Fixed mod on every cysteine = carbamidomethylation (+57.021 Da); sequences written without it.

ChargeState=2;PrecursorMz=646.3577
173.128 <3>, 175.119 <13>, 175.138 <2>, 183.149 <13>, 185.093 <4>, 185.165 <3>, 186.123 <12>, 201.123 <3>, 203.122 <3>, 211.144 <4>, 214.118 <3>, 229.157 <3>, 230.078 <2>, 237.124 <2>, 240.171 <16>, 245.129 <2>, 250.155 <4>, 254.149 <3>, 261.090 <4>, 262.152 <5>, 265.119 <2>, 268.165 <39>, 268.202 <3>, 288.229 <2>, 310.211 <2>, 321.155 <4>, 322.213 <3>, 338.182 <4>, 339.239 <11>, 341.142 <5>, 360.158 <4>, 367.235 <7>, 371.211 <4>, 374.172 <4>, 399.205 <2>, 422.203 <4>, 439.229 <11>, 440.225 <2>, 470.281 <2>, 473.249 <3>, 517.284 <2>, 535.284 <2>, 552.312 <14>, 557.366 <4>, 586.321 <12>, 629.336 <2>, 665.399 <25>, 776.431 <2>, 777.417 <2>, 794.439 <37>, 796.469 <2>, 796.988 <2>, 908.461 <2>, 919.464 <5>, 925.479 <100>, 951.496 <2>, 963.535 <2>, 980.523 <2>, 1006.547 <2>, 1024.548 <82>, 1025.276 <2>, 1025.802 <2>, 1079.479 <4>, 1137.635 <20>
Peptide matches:
#1 GPIVMELLTYR, 99%
PTMs: none
Molecular formula: C59H98N14O16S
Theoretical neutral mass: 1290.7006 Da
Error: +0.2 ppm
Intensity explained: 79%
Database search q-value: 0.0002
Source protein: Pyruvate dehydrogenase E1 component subunit alpha (PDHA2, A0A8U0SWV0)
Location: 279-289
Order not fixed by the main ion series: G1-P2
Fragment assignments:
- 175.119: y(1)
- 338.182: y(2)
- 439.229: y(3)
- 552.312: y(4)
- 665.399: y(5)
- 794.439: y(6)
- 925.479: y(7)
- 1024.548: y(8)
- 1137.635: y(9)
- 268.165: b(3)
- 367.235: b(4)
- 321.155: y(2)-NH3
- 422.203: y(3)-NH3
- 535.284: y(4)-NH3
- 776.431: y(6)-H2O
- 777.417: y(6)-NH3
- 908.461: y(7)-NH3
- 1006.547: y(8)-H2O
- 250.155: b(3)-H2O
- 240.171: a(3)
- 339.239: a(4)
- 183.149: int PI-CO
- 211.144: int PI
- 237.124: int TY-CO
- 261.090: int ME
- 265.119: int TY
- 310.211: int PIV
- 360.158: int VME
- 374.172: int MEL

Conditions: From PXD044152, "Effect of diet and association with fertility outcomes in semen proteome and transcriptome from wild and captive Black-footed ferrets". Source species: Mustela nigripes. The sample: material: semen (pooled by diet group); method: C18 nanoLC 60 min, Orbitrap Exploris 480, data-dependent acquisition. Digestion was done with trypsin.